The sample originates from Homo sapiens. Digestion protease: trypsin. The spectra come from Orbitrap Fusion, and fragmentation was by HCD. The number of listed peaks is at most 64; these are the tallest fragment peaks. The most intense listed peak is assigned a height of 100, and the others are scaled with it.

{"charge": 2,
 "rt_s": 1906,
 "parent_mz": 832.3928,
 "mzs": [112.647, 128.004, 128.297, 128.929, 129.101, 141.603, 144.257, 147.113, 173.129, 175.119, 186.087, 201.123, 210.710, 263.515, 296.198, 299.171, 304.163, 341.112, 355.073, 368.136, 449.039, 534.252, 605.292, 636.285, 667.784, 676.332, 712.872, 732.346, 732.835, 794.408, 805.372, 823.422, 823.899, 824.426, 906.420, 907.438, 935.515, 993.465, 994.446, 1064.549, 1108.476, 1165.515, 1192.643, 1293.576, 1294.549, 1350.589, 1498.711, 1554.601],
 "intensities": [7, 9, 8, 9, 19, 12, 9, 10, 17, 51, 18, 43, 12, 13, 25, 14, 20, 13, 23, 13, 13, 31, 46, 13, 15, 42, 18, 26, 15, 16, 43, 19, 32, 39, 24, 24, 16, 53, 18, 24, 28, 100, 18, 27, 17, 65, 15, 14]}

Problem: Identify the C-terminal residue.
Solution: It is arginine (R).

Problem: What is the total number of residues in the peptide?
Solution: It contains 16 residues.

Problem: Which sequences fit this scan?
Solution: LSLGQGDSTEAATEER
ID confidence: 99%

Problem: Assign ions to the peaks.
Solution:
mz,ion
173.13,a(2)
175.12,y(1)
186.09,GQ internal
201.12,b(2)
296.20,b(3)-H2O
299.17,LGQ internal
304.16,y(2)
534.25,y(4)
605.29,y(5)
676.33,y(6)
732.35,y(14)++
805.37,y(7)
823.90,precursor-NH3++
906.42,y(8)
993.47,y(9)
1108.48,y(10)
1165.52,y(11)
1293.58,y(12)
1350.59,y(13)

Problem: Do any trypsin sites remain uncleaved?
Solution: Missed sites: 0.